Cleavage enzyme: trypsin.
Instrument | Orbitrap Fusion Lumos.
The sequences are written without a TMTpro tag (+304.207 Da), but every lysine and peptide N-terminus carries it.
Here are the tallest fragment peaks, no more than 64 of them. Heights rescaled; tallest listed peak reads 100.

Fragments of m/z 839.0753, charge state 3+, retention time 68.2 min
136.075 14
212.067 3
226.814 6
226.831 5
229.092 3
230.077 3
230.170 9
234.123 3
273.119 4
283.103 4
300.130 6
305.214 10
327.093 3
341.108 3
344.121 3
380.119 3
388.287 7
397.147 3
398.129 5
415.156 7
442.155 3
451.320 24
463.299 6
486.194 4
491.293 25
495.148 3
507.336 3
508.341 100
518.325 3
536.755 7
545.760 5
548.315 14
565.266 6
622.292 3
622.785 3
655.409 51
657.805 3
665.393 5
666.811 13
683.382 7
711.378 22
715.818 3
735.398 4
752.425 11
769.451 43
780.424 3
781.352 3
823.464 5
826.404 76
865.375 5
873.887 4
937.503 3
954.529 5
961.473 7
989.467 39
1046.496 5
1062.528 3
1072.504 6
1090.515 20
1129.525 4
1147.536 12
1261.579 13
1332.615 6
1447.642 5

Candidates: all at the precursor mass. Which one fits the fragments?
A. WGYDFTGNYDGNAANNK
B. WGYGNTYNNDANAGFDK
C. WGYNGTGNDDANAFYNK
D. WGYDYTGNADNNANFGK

The answer is WGYDYTGNADNNANFGK, option D. b and y ions matched in the spectrum: 5 for A, 4 for B, 4 for C and 15 for D.

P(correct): 99%
Matched peaks:
  136.075 imm Y
  229.092 internal NN
  230.077 internal DN
  273.119 internal TGN
  300.130 internal NNA
  305.214 whole tag
  344.121 internal DNN
  415.156 internal NADN
  451.320 y1
  463.299 a1
  491.293 b1
  508.341 y2
  548.315 b2
  655.409 y3
  683.382 a3
  711.378 b3
  752.425 y4-NH3
  769.451 y4
  823.464 y5-NH3
  826.404 b4
  937.503 y6-NH3
  954.529 y6
  961.473 a5
  989.467 b5
  1072.504 b6-H2O
  1090.515 b6
  1129.525 b7-H2O
  1147.536 b7
  1261.579 b8
  1332.615 b9
  1447.642 b10